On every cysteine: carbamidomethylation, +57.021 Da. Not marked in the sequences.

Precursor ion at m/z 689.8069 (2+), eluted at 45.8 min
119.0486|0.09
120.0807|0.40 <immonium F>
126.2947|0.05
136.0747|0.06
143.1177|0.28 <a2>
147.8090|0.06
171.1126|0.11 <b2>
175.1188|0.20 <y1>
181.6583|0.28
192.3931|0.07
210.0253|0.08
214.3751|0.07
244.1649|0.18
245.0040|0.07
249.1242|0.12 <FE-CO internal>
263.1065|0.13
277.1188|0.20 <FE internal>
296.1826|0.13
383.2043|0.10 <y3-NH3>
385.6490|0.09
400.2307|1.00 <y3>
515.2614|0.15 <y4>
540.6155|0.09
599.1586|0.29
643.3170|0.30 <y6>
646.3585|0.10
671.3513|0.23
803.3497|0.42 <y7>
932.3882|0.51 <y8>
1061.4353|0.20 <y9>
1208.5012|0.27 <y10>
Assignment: AVFEECGADPQR
Est. probability: 99%
Modified residues: only the fixed ones
Calculated monoisotopic mass: 1377.5983 Da
Protein match: dTDP-4-dehydrorhamnose reductase (rmlD, P9WH09)
Residues: 230-241
Protein's organism: Mycobacterium tuberculosis
Precursor neutral mass: 1377.599 Da

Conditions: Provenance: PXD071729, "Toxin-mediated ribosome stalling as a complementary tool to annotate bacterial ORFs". The biological source of the sample is Mycobacterium tuberculosis H37Rv. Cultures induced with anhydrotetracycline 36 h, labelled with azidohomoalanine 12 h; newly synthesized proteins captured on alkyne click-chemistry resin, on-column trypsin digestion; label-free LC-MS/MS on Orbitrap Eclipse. Digestion protease: trypsin. Acquired on Orbitrap Eclipse.